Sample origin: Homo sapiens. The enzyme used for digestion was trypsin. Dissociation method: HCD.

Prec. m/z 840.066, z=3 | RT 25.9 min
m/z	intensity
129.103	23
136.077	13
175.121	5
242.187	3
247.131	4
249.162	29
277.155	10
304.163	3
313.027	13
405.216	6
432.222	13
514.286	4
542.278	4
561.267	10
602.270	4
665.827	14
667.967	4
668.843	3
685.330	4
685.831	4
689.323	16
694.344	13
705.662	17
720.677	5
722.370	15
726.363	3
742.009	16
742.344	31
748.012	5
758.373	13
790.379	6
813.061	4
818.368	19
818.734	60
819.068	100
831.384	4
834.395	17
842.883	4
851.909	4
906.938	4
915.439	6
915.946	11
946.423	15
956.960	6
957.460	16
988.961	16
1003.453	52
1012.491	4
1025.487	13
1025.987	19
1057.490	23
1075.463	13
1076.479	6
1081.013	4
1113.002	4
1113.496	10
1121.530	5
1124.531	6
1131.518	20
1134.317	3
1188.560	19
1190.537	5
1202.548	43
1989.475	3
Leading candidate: YIQHM[Oxidation]EQELKAQGQEQEQER, probability 99%
Modifications: oxidation on M5 | Formula: C104H164N32O39S | Cleavages seen: 15 of 19 | Protein: E3 ubiquitin-protein ligase RNF25 (RNF25, Q96BH1) | Residues: 165-184 | Species: Homo sapiens | Residues the ladder does not order: Y1-I2, M5-Q7, G13-Q14
Ions assigned: 136.08 = immonium Y, 175.12 = y1, 242.19 = int(LK), 249.16 = a2, 277.16 = b2, 304.16 = y2, 405.22 = b3, 432.22 = y3, 542.28 = b4, 561.27 = y4, 665.83 = y11²⁺, 685.33 = b11-H2O²⁺, 685.83 = b11-NH3²⁺, 689.32 = y5, 694.34 = b11²⁺, 722.37 = y12²⁺, 748.01 = y18³⁺, 758.37 = b12²⁺, 818.37 = y6, 818.73 = p-CH4SO³⁺, 819.07 = p-CH4SO³⁺ M+1, 834.40 = p-NH3³⁺, 906.94 = y15-NH3²⁺, 915.44 = b15²⁺, 915.95 = b15²⁺ M+1, 946.42 = b7, 956.96 = y16-CH4SO²⁺, 988.96 = y16²⁺, 1003.45 = y8, 1025.49 = y17-CH4SO²⁺, 1025.99 = y17-CH4SO²⁺ M+1, 1057.49 = y17²⁺, 1075.46 = b8, 1113.00 = y18-NH3²⁺, 1113.50 = y9-H2O, 1121.53 = y18²⁺, 1131.52 = y9, 1188.56 = b9, 1202.55 = y10